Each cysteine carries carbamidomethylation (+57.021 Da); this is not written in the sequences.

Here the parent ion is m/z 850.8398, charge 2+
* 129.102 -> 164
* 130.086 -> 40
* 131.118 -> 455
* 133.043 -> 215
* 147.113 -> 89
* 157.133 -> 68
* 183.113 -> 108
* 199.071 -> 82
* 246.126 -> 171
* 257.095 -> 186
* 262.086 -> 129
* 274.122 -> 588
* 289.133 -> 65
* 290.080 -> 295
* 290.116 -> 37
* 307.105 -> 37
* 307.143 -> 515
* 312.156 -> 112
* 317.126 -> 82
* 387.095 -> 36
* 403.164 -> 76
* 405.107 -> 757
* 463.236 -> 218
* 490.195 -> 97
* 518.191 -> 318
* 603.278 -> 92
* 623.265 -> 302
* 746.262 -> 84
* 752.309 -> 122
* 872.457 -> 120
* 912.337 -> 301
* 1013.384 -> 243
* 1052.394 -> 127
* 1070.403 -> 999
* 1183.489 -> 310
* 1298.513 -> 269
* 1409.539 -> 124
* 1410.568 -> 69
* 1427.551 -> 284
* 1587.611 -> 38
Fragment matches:
- 147.113: y1
- 307.143: y2
- 463.236: y4
- 623.265: y5
- 752.309: y6
- 912.337: y7
- 1013.384: y8
- 1070.403: y9
- 1183.489: y10
- 1298.513: y11
- 1427.551: y12
- 274.122: b2
- 403.164: b3
- 518.191: b4
- 129.102: y1-18
- 130.086: y1-17
- 289.133: y2-18
- 290.116: y2-17
- 1052.394: y9-18
- 1409.539: y12-18
- 246.126: a2
- 490.195: a4
- 262.086: TC internal
- 290.080: CE internal
- 317.126: CGV internal
- 387.095: CED-18 internal
- 405.107: CED internal
- 133.043: Imm-C(cam)
Candidate: ICEDLGTCECGVCK
Probability correct: 99%
Explained intensity: 83%
Bond coverage: 11 of 13
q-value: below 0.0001
Source protein: Integrin beta (DPMN_058426, A0A9D4HFH2)
Observed mass: 1699.665 Da
Residues the ladder does not order: I1-C2, G11-V12

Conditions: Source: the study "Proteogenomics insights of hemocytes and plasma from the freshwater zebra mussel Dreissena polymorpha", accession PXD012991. The sample was sourced from Dreissena polymorpha. Protease for the digest: trypsin. Note that the instrument was Q Exactive.